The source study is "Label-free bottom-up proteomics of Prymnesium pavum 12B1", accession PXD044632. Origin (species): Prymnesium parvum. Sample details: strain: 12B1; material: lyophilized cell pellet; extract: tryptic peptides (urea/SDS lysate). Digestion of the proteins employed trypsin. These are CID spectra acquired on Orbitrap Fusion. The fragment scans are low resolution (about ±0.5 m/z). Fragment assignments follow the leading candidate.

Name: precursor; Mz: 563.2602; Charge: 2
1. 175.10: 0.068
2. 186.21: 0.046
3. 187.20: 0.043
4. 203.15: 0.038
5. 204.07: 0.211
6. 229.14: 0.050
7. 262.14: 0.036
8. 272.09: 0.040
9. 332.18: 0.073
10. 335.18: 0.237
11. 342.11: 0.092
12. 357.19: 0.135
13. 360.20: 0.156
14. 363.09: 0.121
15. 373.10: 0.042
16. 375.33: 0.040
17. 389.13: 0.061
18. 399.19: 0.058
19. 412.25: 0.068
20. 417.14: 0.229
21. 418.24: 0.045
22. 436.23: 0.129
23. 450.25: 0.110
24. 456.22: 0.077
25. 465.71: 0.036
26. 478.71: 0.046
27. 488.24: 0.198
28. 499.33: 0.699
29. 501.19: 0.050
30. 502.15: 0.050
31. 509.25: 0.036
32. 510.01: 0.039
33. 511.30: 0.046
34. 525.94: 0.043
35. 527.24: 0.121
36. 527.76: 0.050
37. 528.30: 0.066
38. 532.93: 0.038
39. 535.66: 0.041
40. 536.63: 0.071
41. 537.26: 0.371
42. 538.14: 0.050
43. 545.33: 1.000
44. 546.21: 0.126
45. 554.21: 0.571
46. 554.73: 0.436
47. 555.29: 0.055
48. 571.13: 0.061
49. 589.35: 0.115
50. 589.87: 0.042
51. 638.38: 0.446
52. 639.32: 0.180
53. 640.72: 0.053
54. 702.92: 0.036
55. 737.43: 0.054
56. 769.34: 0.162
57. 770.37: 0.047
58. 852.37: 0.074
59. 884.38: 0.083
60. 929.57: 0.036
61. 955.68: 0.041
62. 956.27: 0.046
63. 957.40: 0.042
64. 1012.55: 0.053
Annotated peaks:
y1 175.10
y2 262.14
y3 363.09
y4 450.25
y5 537.26
y6 638.38
y7 769.34
y8 884.38
y10 1012.55
b4 357.19
b5 488.24
b6 589.35
precursor-H2O++ 554.21
y5 13C 538.14
y6 13C 639.32
y7 13C 770.37
Peptide call: LGADMTSSTSR, secure
Mods: none
Theoretical neutral mass: 1124.5132 Da
Mass error: -6.5 ppm
Share of listed intensity explained: 34%
Bonds covered: 9 of 10
From protein: PKZILLA-1 giant polyketide synthase (PKZILLA-1, A0AB34IYJ6)
Species: Prymnesium parvum